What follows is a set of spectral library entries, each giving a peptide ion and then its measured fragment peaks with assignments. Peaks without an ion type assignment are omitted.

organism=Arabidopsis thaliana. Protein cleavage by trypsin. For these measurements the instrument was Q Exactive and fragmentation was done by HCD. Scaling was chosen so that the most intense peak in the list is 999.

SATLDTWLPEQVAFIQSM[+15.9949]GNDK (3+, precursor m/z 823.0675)
171.113 118 int. VA
227.103 332 int. PE
242.114 255 b3-H2O
244.129 131 y2-H2O
260.124 388 b3
330.166 161 int. TLD
355.161 626 int. PEQ
355.198 133 b4-H2O
403.162 114 int. DTW
433.204 242 y4
454.230 194 int. PEQV
454.712 167 y8 2+
488.234 141 b5
516.245 141 y5-CH4SO
525.267 273 int. PEQVA
528.245 129 y9 2+
563.764 129 y10 2+
571.271 139 b6-H2O
580.240 104 y5
667.271 625 y6
672.336 263 int. PEQVAF
731.332 130 y7-CH4SO
757.352 271 b7-H2O
775.362 238 b7
778.309 311 y7-NH3
781.862 186 y14-NH3 2+
790.375 930 y14 2+
795.329 800 y7
844.419 198 y8-CH4SO
846.921 278 y15 2+
870.435 491 b8-H2O
888.446 465 b8
908.416 633 y8
991.491 245 y9-CH4SO
1055.484 999 y9
1062.523 161 y10-CH4SO
1126.521 947 y10
1225.592 289 y11
1242.599 123 b11
1412.709 122 b13
1579.743 163 y14
1580.759 250 y14 M+1
Assignment confidence: very high

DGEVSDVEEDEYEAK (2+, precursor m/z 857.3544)
173.056 181 b2
187.071 48 int. GE
187.108 37 int. VS
201.124 28 y2-NH3
218.150 89 y2
229.119 43 int. EV
274.103 90 a3
284.088 91 b3-H2O
302.098 883 b3
302.135 56 int. VSD
329.182 32 y3-H2O
347.193 69 y3
373.172 58 a4
383.156 42 b4-H2O
401.167 248 b4
470.187 43 b5-H2O
488.199 78 b5
510.256 102 y4
585.216 73 b6-H2O
603.227 123 b6
639.301 68 y5
674.298 27 a7
684.284 45 b7-H2O
702.295 80 b7
706.808 67 y12 2+
754.325 125 y6
799.847 30 y14 2+
831.341 31 b8
848.352 73 prec-H2O 2+
883.367 177 y7
994.402 45 y8-H2O
1012.411 530 y8
1111.478 202 y9
1226.507 314 y10
1295.527 45 y11-H2O
1313.539 999 y11
1412.606 219 y12
Assignment confidence: very high

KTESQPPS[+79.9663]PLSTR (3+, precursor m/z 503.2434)
175.119 57 y1
195.113 85 int. PP
212.139 28 b2-H2O
216.098 32 int. SQ
231.098 44 int. TE
278.640 37 b5-H2O 2+
287.171 215 y5 2+
287.645 28 b5 2+
321.682 147 y6-H3PO4 2+
336.172 31 b6 2+
341.182 35 b3-H2O
359.192 30 b3
362.112 63 int. PPS[+79.9663]
363.199 164 y3
418.735 399 y8-H3PO4 2+
419.198 96 y7 2+
428.213 33 b4-H2O
446.188 25 int. TESQ
446.225 41 b4
467.723 654 y8 2+
470.584 999 prec-H3PO4 3+
476.284 115 y4
556.272 96 b5-H2O
557.256 162 b5-NH3
573.335 272 y5
574.284 441 b5
642.357 118 y6-H3PO4
671.343 71 b6
739.410 460 y7-H3PO4
740.334 34 y6
836.462 117 y8-H3PO4
837.393 98 y7
Assignment confidence: very high

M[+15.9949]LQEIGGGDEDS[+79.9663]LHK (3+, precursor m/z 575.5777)
197.129 140 b2-CH4SO
230.077 72 int. GGD
233.132 999 a2
258.108 187 int. QE
261.127 358 b2
284.172 153 y2
287.099 136 int. GGGD
291.156 88 y5-H3PO4 2+
325.187 103 b3-CH4SO
355.678 74 y6-H3PO4 2+
371.194 103 int. LQE
389.185 364 b3
413.191 98 y7-H3PO4 2+
441.701 213 y8-H3PO4 2+
454.230 112 b4-CH4SO
470.212 290 y9-H3PO4 2+
498.723 755 y10-H3PO4 2+
518.228 513 b4
542.918 688 prec-H3PO4 3+
547.711 346 y10 2+
554.245 351 prec-CH4SO 3+
555.263 184 y11-H3PO4 2+
564.255 78 y4
569.899 119 prec-NH3 3+
581.304 321 y5-H3PO4
604.253 198 y11 2+
619.786 108 y12-H3PO4 2+
620.286 115 y12-H3PO4 2+ M+1
624.338 72 b6-CH4SO
631.312 141 b5
659.769 87 y12-H2O 2+
668.774 118 y12 2+
679.278 106 y5
683.816 204 y13-H3PO4 2+
710.346 213 y6-H3PO4
723.798 194 y13-H2O 2+
724.293 324 y13-NH3 2+
732.805 166 y13 2+
790.318 74 y6-H2O
882.397 129 y8-H3PO4
939.415 109 y9-H3PO4
996.438 400 y10-H3PO4
1037.392 83 y9
1094.413 250 y10
1109.527 73 y11-H3PO4
Assignment confidence: very high